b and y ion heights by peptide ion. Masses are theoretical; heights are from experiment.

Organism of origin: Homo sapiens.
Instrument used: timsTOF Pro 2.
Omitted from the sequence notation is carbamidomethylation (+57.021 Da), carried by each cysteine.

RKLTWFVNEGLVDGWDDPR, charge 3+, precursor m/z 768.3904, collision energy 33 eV
272.1717,22% y(2)
398.2874,30% b(3)
416.7451,43% b(6)(2+)
499.3351,12% b(4)
502.2256,15% y(4)
523.3007,51% b(8)(2+)
587.8220,37% b(9)(2+)
616.3328,58% b(10)(2+)
672.8748,58% b(11)(2+)
685.4144,25% b(5)
745.3264,28% y(6)
808.4332,16% b(14)(2+)
832.4828,23% b(6)
860.3533,100% y(7)
931.5512,39% b(7)
958.9863,34% b(16)(2+)
959.4218,68% y(8)
1016.4998,37% b(17)(2+)
1045.5941,25% b(8)
1072.5059,4% y(9)
1129.5272,32% y(10)
1174.6367,25% b(9)
1231.6582,22% b(10)
1258.5698,17% y(11)
1344.7423,30% b(11)
1372.6128,10% y(12)
1443.8107,21% b(12)
1471.6812,24% y(13)

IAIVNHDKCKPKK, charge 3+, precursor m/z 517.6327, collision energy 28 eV
520.7871,26% y(8)(2+)
577.8086,58% y(9)(2+)
590.3188,11% b(10)(2+)
627.3428,13% y(10)(2+)
648.3828,5% b(6)
683.8848,84% y(11)(2+)
719.4034,100% y(12)(2+)
763.4097,9% b(7)
788.4811,11% y(6)
891.5047,14% b(8)
903.5081,9% y(7)
1040.5670,12% y(8)
1179.6302,9% b(10)

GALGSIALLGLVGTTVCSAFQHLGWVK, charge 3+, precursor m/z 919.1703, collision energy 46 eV
432.2605,52% y(3)
499.2875,53% b(6)
570.3246,67% b(7)
602.3661,37% y(5)
683.4086,48% b(8)
739.4250,35% y(6)
766.8876,49% y(13)(2+)
796.4927,42% b(9)
845.9221,46% y(15)(2+)
853.5142,47% b(10)
867.4835,42% y(7)
895.4564,18% y(16)(2+)
980.5091,42% y(18)(2+)
1014.5519,45% y(8)
1037.0511,44% y(19)(2+)
1085.5891,22% y(9)
1093.5931,45% y(20)(2+)
1129.1117,56% y(21)(2+)
1172.6211,45% y(10)
1185.6538,35% y(22)(2+)
1257.6805,100% y(24)(2+)
1332.6517,46% y(11)
1690.8370,50% y(15)

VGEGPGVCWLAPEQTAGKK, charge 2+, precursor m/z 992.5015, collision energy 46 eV
332.2292,100% y(3)
403.2664,95% y(4)
596.3038,47% b(7)
632.3726,67% y(6)
756.3345,79% b(8)
858.4680,100% y(8)
929.5051,63% y(9)
942.4138,21% b(9)
1042.5891,85% y(10)
1055.4979,75% b(10)
1126.5350,35% b(11)
1228.6685,79% y(11)
1388.6991,54% y(12)

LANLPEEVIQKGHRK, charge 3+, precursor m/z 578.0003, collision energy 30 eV
299.1714,71% b(3)
412.2554,29% b(4)
660.8727,90% y(11)(2+)
717.4148,100% y(12)(2+)
774.4363,34% y(13)(2+)
809.9548,51% y(14)(2+)
866.5319,31% y(7)

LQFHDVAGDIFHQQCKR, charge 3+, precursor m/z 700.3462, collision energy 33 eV
303.2139,28% y(2)
321.1557,40% b(5)(2+)
428.7140,100% y(6)(2+)
463.2446,29% y(3)
591.3032,47% y(4)
680.3329,41% y(11)(2+)
690.8384,53% b(12)(2+)
719.3617,50% y(5)
740.3726,44% b(6)
754.8677,38% b(13)(2+)
787.3806,46% y(13)(2+)
855.9101,52% y(14)(2+)
856.4207,48% y(6)
929.4443,47% y(15)(2+)
983.4581,17% b(9)
993.4736,33% y(16)(2+)
1116.5731,27% y(8)
1243.6106,26% b(11)

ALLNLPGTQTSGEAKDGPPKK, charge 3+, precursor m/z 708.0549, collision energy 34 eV
412.2554,56% b(4)
525.3395,62% b(5)
526.3348,62% y(5)
750.8863,62% y(15)(2+)
799.4127,100% y(16)(2+)
840.4938,74% y(8)
855.9547,32% y(17)(2+)
912.9761,63% y(18)(2+)
969.5182,95% y(19)(2+)
969.5364,77% y(9)
1026.5579,43% y(10)

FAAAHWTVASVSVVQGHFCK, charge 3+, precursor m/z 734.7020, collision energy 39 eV
307.1435,12% y(2)
454.2119,33% y(3)
591.2708,39% y(4)
614.8091,40% b(12)(2+)
648.2922,27% y(5)
664.3433,36% b(13)(2+)
709.3665,50% y(13)(2+)
713.8775,11% b(14)(2+)
776.3508,38% y(6)
785.3729,55% b(7)
806.4175,20% b(16)(2+)
874.9470,18% b(17)(2+)
875.4193,20% y(7)
884.4413,100% b(8)
955.4785,8% b(9)
974.4877,12% y(8)
992.4965,28% y(18)(2+)
1042.5105,19% b(10)
1061.5197,23% y(9)
1160.5881,18% y(10)
1228.6110,23% b(12)
1247.6201,13% y(11)
1327.6793,15% b(13)

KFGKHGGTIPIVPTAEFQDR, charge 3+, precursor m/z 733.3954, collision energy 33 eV
418.2045,79% y(3)
463.7640,70% b(9)(2+)
482.2302,77% y(8)(2+)
512.2903,42% b(10)(2+)
531.7643,65% y(9)(2+)
568.8324,70% b(11)(2+)
598.3460,59% b(5)
618.3666,100% b(12)(2+)
636.8328,61% y(11)(2+)
712.3889,56% b(7)
765.3526,15% y(6)
866.4003,19% y(7)
926.5207,65% b(9)
933.4971,42% y(17)(2+)
963.4531,59% y(8)
1023.5734,85% b(10)
1062.5215,47% y(9)
1136.6575,35% b(11)
1175.6055,41% y(10)
1235.7260,81% b(12)
1272.6583,47% y(11)

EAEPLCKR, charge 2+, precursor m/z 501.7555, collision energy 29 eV
303.2139,100% y(2)
427.1823,86% b(4)
463.2446,74% y(3)
540.2664,27% b(5)
576.3286,74% y(4)
673.3814,47% y(5)

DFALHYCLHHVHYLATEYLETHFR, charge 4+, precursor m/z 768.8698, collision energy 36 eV
322.1874,77% y(2)
459.2463,54% y(3)
483.2456,45% y(7)(2+)
560.2939,100% y(4)
584.2827,56% b(5)
598.2908,69% y(9)(2+)
689.3365,53% y(5)
690.3513,30% y(11)(2+)
697.3271,43% b(11)(2+)
747.3461,39% b(6)
765.8566,68% b(12)(2+)
771.8830,50% y(12)(2+)
802.4206,52% y(6)
840.4125,27% y(13)(2+)
889.9467,33% y(14)(2+)
907.3767,26% b(7)
939.4489,60% b(15)(2+)
965.4839,52% y(7)
989.9727,38% b(16)(2+)
1054.4940,55% b(17)(2+)
1094.5265,5% y(8)
1136.0256,39% b(18)(2+)
1157.5197,11% b(9)
1192.5676,27% b(19)(2+)
1195.5742,63% y(9)
1245.0946,34% y(19)(2+)
1266.6113,32% y(10)
1294.5786,23% b(10)
1393.6470,25% b(11)

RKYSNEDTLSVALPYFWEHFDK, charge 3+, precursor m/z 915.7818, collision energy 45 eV
409.2082,73% y(3)
448.2667,71% b(3)
497.7331,50% b(8)(2+)
535.2987,44% b(4)
554.2751,95% b(9)(2+)
597.7911,83% b(10)(2+)
634.7904,75% y(9)(2+)
647.3253,41% b(11)(2+)
649.3416,57% b(5)
675.3097,23% y(5)
682.8439,46% b(12)(2+)
691.3324,100% y(10)(2+)
726.8510,53% y(11)(2+)
739.3859,60% b(13)(2+)
776.3852,43% y(12)(2+)
861.3890,39% y(6)
893.4112,25% b(7)
994.4589,53% b(8)
1008.4574,39% y(7)
1049.0018,32% y(17)(2+)
1107.5430,14% b(9)
1149.5393,38% y(19)(2+)
1169.0686,50% b(19)(2+)
1171.5208,41% y(8)
1194.5750,26% b(10)
1268.5735,12% y(9)
1293.6433,14% b(11)
1364.6804,38% b(12)
1381.6576,16% y(10)
1452.6947,36% y(11)
1477.7645,28% b(13)
1551.7631,27% y(12)
1638.7952,5% y(13)

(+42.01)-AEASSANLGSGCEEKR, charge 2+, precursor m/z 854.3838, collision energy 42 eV
243.0975,100% b(2)
314.1347,63% b(3)
561.2991,88% y(4)
673.2787,80% b(7)
721.3298,64% y(5)
778.3512,58% y(6)
786.3628,38% b(8)
843.3843,50% b(9)
865.3832,69% y(7)
922.4047,79% y(8)
930.4163,52% b(10)
1035.4888,76% y(9)
1149.5317,59% y(10)
1220.5688,83% y(11)
1307.6008,88% y(12)

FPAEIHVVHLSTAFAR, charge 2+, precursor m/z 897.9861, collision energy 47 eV
393.2245,21% y(3)
445.2082,45% b(4)
558.2922,58% b(5)
565.3093,8% y(5)
652.3413,12% y(6)
695.3511,53% b(6)
765.4254,28% y(7)
794.4196,22% b(7)
893.4880,45% b(8)
902.4843,50% y(8)
1001.5527,100% y(9)
1100.6211,20% y(10)
1143.6310,9% b(10)
1230.6630,31% b(11)
1237.6801,30% y(11)
1350.7640,19% y(12)
1550.8438,8% y(14)